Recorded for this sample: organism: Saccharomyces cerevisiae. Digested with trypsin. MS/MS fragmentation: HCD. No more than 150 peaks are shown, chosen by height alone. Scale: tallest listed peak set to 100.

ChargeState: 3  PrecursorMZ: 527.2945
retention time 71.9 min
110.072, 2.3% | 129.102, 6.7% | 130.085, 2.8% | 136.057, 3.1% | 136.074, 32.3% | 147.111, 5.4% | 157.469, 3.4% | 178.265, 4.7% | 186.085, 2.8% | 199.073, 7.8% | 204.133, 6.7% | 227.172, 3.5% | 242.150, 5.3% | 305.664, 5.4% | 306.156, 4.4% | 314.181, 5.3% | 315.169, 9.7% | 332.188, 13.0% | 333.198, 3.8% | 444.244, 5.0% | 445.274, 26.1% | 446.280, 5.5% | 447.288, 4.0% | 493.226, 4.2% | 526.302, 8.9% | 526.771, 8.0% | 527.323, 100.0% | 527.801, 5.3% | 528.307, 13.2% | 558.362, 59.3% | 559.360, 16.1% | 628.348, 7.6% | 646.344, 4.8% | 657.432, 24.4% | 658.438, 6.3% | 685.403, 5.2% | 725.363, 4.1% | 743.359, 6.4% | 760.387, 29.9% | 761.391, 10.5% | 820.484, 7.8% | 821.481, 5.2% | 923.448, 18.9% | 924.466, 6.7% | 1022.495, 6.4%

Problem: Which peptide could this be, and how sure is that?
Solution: KTVDTTNYVILQGK
Confidence: secure
Close rivals: none close

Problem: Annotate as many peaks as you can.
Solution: 129.10 y(1)-H2O, 130.09 y(1)-NH3, 136.07 imm(Y), 147.11 y(1), 186.09 int. QG, 204.13 y(2), 242.15 int. LQ, 314.18 y(3)-H2O, 315.17 y(3)-NH3, 332.19 y(3), 444.24 b(4), 445.27 y(4), 446.28 y(4) 13C, 558.36 y(5), 559.36 y(5) 13C, 646.34 b(6), 657.43 y(6), 658.44 y(6) 13C, 743.36 b(7)-NH3, 760.39 b(7), 761.39 b(7) 13C, 820.48 y(7), 821.48 y(7) 13C, 923.45 b(8), 1022.50 b(9)